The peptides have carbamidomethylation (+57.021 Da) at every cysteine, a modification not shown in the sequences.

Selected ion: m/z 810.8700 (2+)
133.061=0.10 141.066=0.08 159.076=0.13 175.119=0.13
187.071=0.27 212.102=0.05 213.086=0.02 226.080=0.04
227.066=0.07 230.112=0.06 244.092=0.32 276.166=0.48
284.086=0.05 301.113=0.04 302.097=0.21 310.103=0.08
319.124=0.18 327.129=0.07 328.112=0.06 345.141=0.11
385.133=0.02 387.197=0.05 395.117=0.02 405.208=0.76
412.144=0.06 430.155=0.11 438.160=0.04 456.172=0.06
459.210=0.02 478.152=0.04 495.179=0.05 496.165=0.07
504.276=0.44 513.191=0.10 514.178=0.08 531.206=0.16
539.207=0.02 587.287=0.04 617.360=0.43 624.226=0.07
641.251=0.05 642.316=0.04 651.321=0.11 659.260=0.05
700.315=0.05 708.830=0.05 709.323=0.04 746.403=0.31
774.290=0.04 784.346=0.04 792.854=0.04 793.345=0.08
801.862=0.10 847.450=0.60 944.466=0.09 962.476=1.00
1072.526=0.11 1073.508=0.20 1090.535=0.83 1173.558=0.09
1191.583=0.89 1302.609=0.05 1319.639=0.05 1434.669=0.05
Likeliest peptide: GEDQTQDTELVETR
Confidence: 99%
Modified residues: none | Chemical formula: C64H105N19O30 | Theoretical neutral mass: 1619.7275 Da | Error: -1.2 ppm | Measured neutral mass: 1619.725 Da
Peaks accounted for:
159.076,a2+
175.119,y1+
187.071,b2+
212.102,QT-H2O internal
230.112,QT internal
244.092,DQ internal
276.166,y2+
284.086,b3-H2O+
302.097,b3+
327.129,DQT-H2O internal
345.141,DQT internal
387.197,y3-H2O+
405.208,y3+
412.144,b4-H2O+
430.155,b4+
459.210,DTEL internal
504.276,y4+
513.191,b5-H2O+
514.178,b5-NH3+
531.206,b5+
587.287,y10-H2O++
617.360,y5+
641.251,b6-H2O+
651.321,y11-H2O++
659.260,b6+
708.830,y12-H2O++
709.323,y12-NH3++
746.403,y6+
774.290,b7+
801.862,prec-H2O++
847.450,y7+
944.466,y8-H2O+
962.476,y8+
1072.526,y9-H2O+
1073.508,y9-NH3+
1090.535,y9+
1191.583,y10+
1302.609,y11-NH3+
1319.639,y11+
1434.669,y12+

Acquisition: The sample under study is from Homo sapiens. Precursor fragmentation: HCD.